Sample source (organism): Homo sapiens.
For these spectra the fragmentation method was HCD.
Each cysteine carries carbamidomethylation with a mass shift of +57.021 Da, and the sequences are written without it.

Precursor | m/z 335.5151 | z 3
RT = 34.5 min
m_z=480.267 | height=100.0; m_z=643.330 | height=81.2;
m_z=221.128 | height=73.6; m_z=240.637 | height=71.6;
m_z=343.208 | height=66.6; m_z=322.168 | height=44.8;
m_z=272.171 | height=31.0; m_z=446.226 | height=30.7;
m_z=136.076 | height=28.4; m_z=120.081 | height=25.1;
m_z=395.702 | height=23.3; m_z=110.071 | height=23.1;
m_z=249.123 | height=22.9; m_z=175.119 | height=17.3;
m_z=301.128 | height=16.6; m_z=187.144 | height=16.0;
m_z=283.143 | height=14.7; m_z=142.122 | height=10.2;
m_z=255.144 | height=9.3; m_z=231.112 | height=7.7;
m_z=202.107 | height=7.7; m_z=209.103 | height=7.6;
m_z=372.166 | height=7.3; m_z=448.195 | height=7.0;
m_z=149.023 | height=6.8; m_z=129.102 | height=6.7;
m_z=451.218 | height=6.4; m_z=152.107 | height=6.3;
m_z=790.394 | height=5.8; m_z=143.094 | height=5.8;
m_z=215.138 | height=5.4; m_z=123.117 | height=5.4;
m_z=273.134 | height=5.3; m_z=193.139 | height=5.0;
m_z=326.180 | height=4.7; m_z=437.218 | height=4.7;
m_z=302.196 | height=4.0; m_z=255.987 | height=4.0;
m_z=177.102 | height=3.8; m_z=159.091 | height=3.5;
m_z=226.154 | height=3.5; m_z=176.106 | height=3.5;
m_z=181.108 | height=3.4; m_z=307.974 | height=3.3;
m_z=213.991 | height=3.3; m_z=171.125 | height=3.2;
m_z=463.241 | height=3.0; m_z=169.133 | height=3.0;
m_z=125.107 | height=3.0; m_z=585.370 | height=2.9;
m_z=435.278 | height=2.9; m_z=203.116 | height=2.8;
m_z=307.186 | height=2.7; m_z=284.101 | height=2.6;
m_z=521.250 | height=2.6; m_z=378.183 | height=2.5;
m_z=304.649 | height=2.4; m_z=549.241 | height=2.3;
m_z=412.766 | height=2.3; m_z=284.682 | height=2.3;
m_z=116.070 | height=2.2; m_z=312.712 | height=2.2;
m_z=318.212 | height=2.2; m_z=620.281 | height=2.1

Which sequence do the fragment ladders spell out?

Converting the precursor at m/z 335.5151 (3+) to neutral mass gives 1003.523 Da.

y series (read from the C-terminus; start 19.018, water plus a proton):
y1 175.119: +156.101 = R
y2 272.171: +97.052 = P
y3 343.208: +71.037 = A
y4 480.267: +137.059 = H
y5 643.330: +163.063 = Y
y6 790.394: +147.064 = F
MH+ - last y ion: 214.14 = a gap that could be L/I + T

Partial sequence: (214.14 Da)FYHAPR.

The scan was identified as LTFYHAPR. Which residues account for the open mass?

214.14 Da is LT, whose residues add up to 214.132.
Its calculated mass is 1003.524 Da, and the precursor gives 1003.523.

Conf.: 99%
Peak annotations: 175.119 y1; 272.171 y2; 343.208 y3; 480.267 y4; 240.637 y4^2; 643.330 y5; 322.168 y5^2; 790.394 y6; 395.702 y6^2; 446.226 y7^2; 215.138 b2; 255.144 y2-NH3; 326.180 y3-NH3; 463.241 y4-NH3; 437.218 y7-H2O^2; 187.144 a2; 181.108 internal-HA-CO; 209.103 internal-HA; 221.128 internal-TF-CO; 231.112 internal-TF-H2O; 249.123 internal-TF; 273.134 internal-YH-CO; 301.128 internal-YH; 372.166 internal-YHA; 448.195 internal-FYH; 549.241 internal-TFYH; 110.071 imm. H; 120.081 imm. F; 136.076 imm. Y